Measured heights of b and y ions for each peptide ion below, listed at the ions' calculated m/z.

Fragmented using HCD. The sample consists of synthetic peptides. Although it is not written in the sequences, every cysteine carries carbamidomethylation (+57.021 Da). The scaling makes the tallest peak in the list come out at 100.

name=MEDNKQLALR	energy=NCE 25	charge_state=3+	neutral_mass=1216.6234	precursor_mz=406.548
175.119 18 y1
236.666 2 y4^2+
261.090 19 b2
288.203 18 y2
300.695 2 y5^2+
359.240 60 y3
364.742 12 y6^2+
373.661 2 b6^2+
376.117 7 b3
421.764 43 y7^2+
430.203 1 b7^2+
472.324 63 y4
479.277 68 y8^2+
490.160 3 b4
543.799 100 y9^2+
600.383 35 y5
618.255 4 b5
728.478 4 y6
746.314 6 b6
842.521 1 y7
END

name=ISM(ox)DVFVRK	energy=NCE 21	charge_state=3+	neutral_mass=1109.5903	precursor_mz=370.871
201.123 2 b2
275.179 1 y4^2+
303.214 2 y2
324.713 4 y5^2+
382.227 1 y6^2+
402.282 4 y3
455.744 10 y7^2+
463.186 3 b4
499.260 100 y8^2+
549.351 9 y4
648.419 3 y5
763.446 6 y6
END

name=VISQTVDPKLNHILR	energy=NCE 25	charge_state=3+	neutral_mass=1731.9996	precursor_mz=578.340
175.119 2 y1
213.160 19 b2
300.192 2 b3
495.814 33 y8^2+
529.298 1 b5
553.327 3 y9^2+
602.862 6 y10^2+
652.389 1 y5
653.385 15 y11^2+
717.415 6 y12^2+
743.393 3 b7
760.931 100 y13^2+
765.473 2 y6
817.473 7 y14^2+
990.621 7 y8
1105.648 1 y9
END

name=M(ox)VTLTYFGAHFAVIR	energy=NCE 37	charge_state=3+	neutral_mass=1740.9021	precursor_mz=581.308
175.119 87 y1
247.111 35 b2
348.159 19 b3
371.722 33 y6^2+
435.751 22 y8^2+
458.309 40 y4
509.285 42 y9^2+
590.817 17 y10^2+
605.377 67 y5
742.436 62 y6
813.473 15 y7
870.494 100 y8
1017.563 86 y9
1180.626 36 y10
1281.674 37 y11
END

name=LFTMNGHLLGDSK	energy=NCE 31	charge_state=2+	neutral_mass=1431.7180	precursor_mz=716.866
147.113 36 y1
234.145 100 y2
261.160 68 b2
349.172 8 y3
362.207 48 b3
406.193 41 y4
470.746 14 y9^2+
519.277 39 y5
536.266 24 y10^2+
586.790 69 y11^2+
607.291 3 b5
632.361 34 y6
660.324 41 y12^2+
769.420 19 y7
801.371 18 b7
826.442 41 y8
914.455 17 b8
940.485 59 y9
1027.539 14 b9
1071.525 38 y10
1172.573 75 y11
1199.588 26 b11
1286.620 5 b12
1319.641 8 y12
END

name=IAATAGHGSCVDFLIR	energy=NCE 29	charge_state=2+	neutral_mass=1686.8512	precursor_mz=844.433
175.119 31 y1
185.128 24 b2
256.166 18 b3
357.213 8 b4
548.355 45 y4
602.301 48 y10^2+
622.331 23 b7
630.811 23 y11^2+
666.330 33 y12^2+
716.854 34 y13^2+
752.372 38 y14^2+
766.384 5 b9
787.891 30 y15^2+
922.482 15 y7
1009.514 27 y8
1066.535 100 y9
1140.510 15 b12
1203.594 32 y10
1260.615 53 y11
1331.652 27 y12
1400.663 5 b14
END

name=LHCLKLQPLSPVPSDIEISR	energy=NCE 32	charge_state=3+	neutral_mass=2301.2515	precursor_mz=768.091
175.119 2 y1
251.150 41 b2
375.235 4 y3
411.181 14 b3
447.255 1 b7^2+
458.740 26 y8^2+
495.781 7 b8^2+
504.278 5 y4
524.265 8 b4
552.323 6 b9^2+
595.839 10 b10^2+
600.317 4 y11^2+
617.362 14 y5
644.366 7 b11^2+
652.360 2 b5
693.900 4 b12^2+
705.385 1 y13^2+
732.389 6 y6
765.444 4 b6
819.421 12 y7
893.503 16 b7
916.473 100 y8
990.555 2 b8
1015.542 6 y9
1026.562 5 y18^2+
1103.639 4 b9
1112.595 45 y10
1190.671 8 b10
1199.627 20 y11
1312.711 2 y12
1409.763 6 y13
END

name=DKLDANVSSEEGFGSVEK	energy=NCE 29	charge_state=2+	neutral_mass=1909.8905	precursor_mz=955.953
147.113 22 y1
244.129 22 b2
276.155 22 y2
357.213 11 b3
375.224 11 y3
472.240 22 b4
519.277 33 y5
543.277 11 b5
657.320 22 b6
723.367 22 y7
756.389 22 b7
843.421 11 b8
852.410 22 y8
898.439 22 y17^2+
1068.484 22 y10
1155.516 100 y11
1188.538 22 b11
1254.585 44 y12
1368.628 33 y13
1439.665 44 y14
1554.692 44 y15
1667.776 22 y16
END

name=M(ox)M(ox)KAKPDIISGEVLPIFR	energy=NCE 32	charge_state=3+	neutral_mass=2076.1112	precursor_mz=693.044
175.119 11 y1
266.666 10 y4^2+
295.078 8 b2
322.187 4 y2
417.696 15 b7^2+
423.173 4 b3
435.271 3 y3
474.238 29 b8^2+
494.210 6 b4
530.780 13 b9^2+
532.324 75 y4
574.296 4 b10^2+
602.807 3 b11^2+
622.305 6 b5
645.408 44 y5
667.328 14 b12^2+
716.862 5 b13^2+
744.477 34 y6
773.404 2 b14^2+
834.385 5 b7
873.519 14 y7
892.027 4 y16^2+
930.541 49 y8
947.469 7 b8
1017.573 100 y9
1060.553 3 b9
1130.657 16 y10
1243.741 2 y11
1333.649 1 b12
1455.821 2 y13
END